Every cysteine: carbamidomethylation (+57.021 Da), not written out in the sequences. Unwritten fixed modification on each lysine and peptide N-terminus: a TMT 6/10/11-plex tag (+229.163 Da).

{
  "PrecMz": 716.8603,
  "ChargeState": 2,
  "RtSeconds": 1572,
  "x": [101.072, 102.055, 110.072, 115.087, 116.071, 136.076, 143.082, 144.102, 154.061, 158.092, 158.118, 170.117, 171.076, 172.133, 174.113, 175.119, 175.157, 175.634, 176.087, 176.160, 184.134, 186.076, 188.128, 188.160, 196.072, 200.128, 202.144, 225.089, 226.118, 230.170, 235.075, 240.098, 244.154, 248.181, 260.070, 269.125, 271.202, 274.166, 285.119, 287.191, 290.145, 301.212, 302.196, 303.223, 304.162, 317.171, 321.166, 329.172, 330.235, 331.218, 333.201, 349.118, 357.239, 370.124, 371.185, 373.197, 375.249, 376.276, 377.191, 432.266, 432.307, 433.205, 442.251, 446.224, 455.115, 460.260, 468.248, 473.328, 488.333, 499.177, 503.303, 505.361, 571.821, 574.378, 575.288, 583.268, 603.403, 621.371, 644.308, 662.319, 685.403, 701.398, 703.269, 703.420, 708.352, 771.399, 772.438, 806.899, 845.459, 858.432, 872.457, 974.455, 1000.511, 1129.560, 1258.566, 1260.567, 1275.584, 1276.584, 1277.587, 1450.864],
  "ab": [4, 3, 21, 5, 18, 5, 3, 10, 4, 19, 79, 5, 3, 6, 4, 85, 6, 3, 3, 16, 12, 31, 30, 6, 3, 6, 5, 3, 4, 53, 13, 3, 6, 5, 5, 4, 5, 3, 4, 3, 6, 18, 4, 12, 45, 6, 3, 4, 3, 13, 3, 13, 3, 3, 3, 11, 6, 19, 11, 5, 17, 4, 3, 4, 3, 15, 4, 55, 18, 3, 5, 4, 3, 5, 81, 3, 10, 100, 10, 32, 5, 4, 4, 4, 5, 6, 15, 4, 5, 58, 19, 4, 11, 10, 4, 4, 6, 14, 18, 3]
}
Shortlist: {"TEDSPLQEER": 0.99}
Elemental formula: C56[13C]4H98N15[15N]O24; Theoretical neutral mass: 1431.7044 Da; Precursor error: +1.1 ppm; Share of listed intensity explained: 39%; From protein: Zinc finger FYVE domain-containing protein 26 (Zfyve26, Q5DU37); Position in protein: 243-252; Organism: Mus musculus; Precursor neutral mass: 1431.706 Da; Order not shown by the fragments: P5-L6
Explained peaks: {"y1": 175.12, "y2": 304.16, "y3": 433.21, "y6": 771.40, "y7": 858.43, "b1": 331.22, "b2": 460.26, "b3": 575.29, "b4": 662.32, "b6": 872.46, "b7": 1000.51, "b8": 1129.56, "y1-NH3": 158.09, "b2-H2O": 442.25, "b4-H2O": 644.31, "a1": 303.22, "a2": 432.27, "precursor-NH3^2": 708.35, "int PLQE": 468.25, "imm Q": 101.07, "imm E": 102.06, "cleaved tag": 230.17}

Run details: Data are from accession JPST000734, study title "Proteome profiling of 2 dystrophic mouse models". The sample under study is from Mus musculus. Experimental condition: strain: C57BL/6 background; material: tibialis anterior muscle; health: mixed: healthy and Duchenne muscular dystrophy models; multiplexed genotypes: wild type, mdx, mdx52 (3 mice each); fraction: IEF fraction 14. Cleavage enzyme: trypsin. Instrument used: Q Exactive. Fragmentation used: HCD.